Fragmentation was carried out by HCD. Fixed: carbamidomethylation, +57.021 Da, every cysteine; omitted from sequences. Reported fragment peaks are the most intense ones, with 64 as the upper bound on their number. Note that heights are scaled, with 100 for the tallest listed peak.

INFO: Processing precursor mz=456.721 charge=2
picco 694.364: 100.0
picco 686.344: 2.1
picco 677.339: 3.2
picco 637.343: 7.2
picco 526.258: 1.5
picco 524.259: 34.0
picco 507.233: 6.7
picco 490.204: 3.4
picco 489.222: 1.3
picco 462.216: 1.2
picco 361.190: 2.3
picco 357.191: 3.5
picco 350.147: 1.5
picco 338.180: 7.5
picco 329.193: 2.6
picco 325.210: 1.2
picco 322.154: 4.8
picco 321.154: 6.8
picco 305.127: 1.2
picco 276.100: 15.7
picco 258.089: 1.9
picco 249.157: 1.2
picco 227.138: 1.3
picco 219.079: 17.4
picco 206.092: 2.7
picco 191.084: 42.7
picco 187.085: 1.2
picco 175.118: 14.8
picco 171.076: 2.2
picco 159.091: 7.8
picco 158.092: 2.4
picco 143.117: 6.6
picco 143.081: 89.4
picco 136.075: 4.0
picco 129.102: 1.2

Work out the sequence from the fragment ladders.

A precursor at m/z 456.721 with charge 2+ means a neutral mass of 911.427 Da.

y series | from C-terminus | start H2O + H+ (19.018):
y1 175.118: +156.100 = R
y2 338.180: +163.062 = Y
y3 524.259: +186.079 = W
y4 637.343: +113.084 = L/I
y5 694.364: +57.021 = G
Spacing between the final y ion and MH+: 218.07 = a gap that could be A + M(+15.99), or M + S

Here is the b series, read from the N-terminus and starting from a proton (1.007):
b2 219.079: +218.072 = a gap that could be A + M(+15.99), or M + S
b3 276.100: +57.021 = G

Partial sequence: [gap 218.072]GLWYR. Leu and Ile weigh the same, so both are written L.

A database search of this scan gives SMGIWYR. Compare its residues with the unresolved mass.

Gap 218.072 -> SM (218.073)
Total: 911.432 Da calculated, 911.427 Da from the precursor.

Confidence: firm, 99%
Ion assignments: [(175.118, "y1"), (338.180, "y2"), (524.259, "y3"), (637.343, "y4"), (694.364, "y5"), (219.079, "b2"), (276.100, "b3"), (158.092, "y1-NH3"), (321.154, "y2-NH3"), (507.233, "y3-NH3"), (677.339, "y5-NH3"), (258.089, "b3-H2O"), (191.084, "a2"), (322.154, "int WY-CO"), (350.147, "int WY"), (357.191, "int GIW"), (136.075, "imm Y"), (159.091, "imm W")]